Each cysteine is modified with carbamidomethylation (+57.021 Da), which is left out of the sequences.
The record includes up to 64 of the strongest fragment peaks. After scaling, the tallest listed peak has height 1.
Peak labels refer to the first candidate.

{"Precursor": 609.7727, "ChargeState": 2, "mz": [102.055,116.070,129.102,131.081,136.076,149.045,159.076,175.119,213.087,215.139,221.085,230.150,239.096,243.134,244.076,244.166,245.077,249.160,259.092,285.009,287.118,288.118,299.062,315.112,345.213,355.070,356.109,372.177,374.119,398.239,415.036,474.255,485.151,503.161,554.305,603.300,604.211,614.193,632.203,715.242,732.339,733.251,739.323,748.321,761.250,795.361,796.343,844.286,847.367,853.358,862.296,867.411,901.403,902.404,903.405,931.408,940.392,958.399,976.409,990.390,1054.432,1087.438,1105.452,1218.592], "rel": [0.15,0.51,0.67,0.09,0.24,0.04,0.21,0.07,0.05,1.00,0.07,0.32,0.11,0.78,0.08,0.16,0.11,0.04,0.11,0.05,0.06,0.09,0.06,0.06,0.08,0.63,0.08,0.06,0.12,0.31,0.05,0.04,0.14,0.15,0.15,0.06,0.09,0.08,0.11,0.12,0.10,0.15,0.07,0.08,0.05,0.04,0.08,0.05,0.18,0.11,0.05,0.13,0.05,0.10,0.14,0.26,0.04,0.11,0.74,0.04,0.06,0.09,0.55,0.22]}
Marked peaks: 116.070 y(1) +P, 244.166 y(2) +K, 345.213 y(3) +T, 474.255 y(4) +E, 603.300 y(5) +E, 732.339 y(6) +E, 847.367 y(7) +D, 976.409 y(8) +E, 1105.452 y(9) +E, 243.134 b(2) +IE, 372.177 b(3) +E, 958.399 y(8)-18, 1087.438 y(9)-18, 215.139 a(2), 230.150 int TK, 245.077 int ED, 259.092 int EE, 356.109 int EED-18, 374.119 int EED, 503.161 int EEDE, 102.055 imm(E)
Peptide: IEEDEEETKP
P(correct): 99%
Chemical formula: C50H79N11O24 | Backbone bonds with an ion: 9 of 9 | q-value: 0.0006 | Order not shown by the fragments: none

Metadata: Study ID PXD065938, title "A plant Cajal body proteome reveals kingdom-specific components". The material is from Nicotiana benthamiana. Conditions of this sample: material: leaf nuclear fractions and isolated Cajal bodies; extract: fluorescence-activated sorted nuclei and particles, crosslink reversed; method: label-free, Orbitrap Exploris 480, top20 HCD; pooled peak list. Cleaved with trypsin. Where isotope peaks gave a fragment's charge, it was converted to its singly charged m/z.